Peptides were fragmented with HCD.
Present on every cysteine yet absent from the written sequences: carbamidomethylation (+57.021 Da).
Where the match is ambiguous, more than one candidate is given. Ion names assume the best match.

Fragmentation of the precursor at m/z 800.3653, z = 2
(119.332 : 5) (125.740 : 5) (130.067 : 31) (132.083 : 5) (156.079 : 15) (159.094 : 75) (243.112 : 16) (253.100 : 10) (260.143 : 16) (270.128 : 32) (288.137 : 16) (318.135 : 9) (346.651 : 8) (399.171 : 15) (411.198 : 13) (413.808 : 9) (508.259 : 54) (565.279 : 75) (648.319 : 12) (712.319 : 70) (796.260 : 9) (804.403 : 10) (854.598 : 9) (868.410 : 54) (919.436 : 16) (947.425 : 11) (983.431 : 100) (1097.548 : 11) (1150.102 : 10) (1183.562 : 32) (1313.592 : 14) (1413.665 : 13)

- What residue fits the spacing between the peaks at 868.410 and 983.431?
  Gap 115.021: aspartate (D), residue mass 115.027.

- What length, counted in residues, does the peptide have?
  15 amino acid residues.

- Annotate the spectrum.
  156.079  y(1)
159.094  imm. W
243.112  y(2)
260.143  a(2)
270.128  b(2)-H2O
288.137  b(2)
318.135  TES internal
399.171  b(3)-H2O
411.198  y(4)
508.259  y(5)
565.279  y(6)
648.319  y(7)-CH4SO
712.319  y(7)
868.410  y(9)
919.436  y(10)-CH4SO
983.431  y(10)
1183.562  y(12)
1413.665  y(14)

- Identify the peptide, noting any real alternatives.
  WTESLDGVM(ox)GPPASH
Est. probability: 99%

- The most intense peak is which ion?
  For m/z 983.431, the assignment is y(10): the last 10 residues (DGVMGPPASH), charge 1+.

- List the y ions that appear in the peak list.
  y1, y2, y4, y5, y6, y7, y9, y10, y12 and y14.

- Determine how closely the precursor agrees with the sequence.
  Since the calculated m/z is 800.3590, the error works out to +7.8 ppm.